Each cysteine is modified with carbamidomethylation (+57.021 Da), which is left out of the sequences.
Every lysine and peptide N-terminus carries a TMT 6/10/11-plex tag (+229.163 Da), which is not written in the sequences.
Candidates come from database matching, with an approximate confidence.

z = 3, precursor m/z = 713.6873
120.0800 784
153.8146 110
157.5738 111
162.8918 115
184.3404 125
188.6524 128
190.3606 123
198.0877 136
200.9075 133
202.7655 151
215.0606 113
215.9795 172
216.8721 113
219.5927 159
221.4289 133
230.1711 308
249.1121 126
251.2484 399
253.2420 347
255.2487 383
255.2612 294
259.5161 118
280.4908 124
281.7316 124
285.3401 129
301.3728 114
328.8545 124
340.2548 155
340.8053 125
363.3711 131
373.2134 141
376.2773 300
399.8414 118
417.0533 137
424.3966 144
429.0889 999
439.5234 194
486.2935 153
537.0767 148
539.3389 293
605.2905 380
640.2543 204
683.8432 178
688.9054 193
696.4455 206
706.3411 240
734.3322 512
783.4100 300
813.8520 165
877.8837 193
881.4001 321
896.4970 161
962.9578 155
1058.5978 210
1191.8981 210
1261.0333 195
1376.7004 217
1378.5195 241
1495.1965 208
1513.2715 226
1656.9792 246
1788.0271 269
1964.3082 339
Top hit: TCNEFNTFIDEYK
Probability: 99%
PTMs: only the fixed ones; Error: +0.2 ppm; Share of listed intensity explained: 26%; Cleavages seen: 7 of 12; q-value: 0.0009; Precursor neutral mass: 2138.040 Da
Fragment annotation:
ion	m/z
Imm-F	120.0800
cleaved tag	230.1711
y1	376.2773
y2	539.3389
b3	605.2905
a4	706.3411
b4	734.3322
y4	783.4100
b5	881.4001
y5	896.4970

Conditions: Organism of origin: Cyprinodon variegatus. Experimental condition: run type: fraction series; material: liver; sex: male; TMT mix: 5 ethinyl estradiol 100 ng/L pools and 5 solvent control (DMSO) pools; time: 7 days exposure. Protein digestion was performed with trypsin. These spectra were measured on LTQ Orbitrap Elite.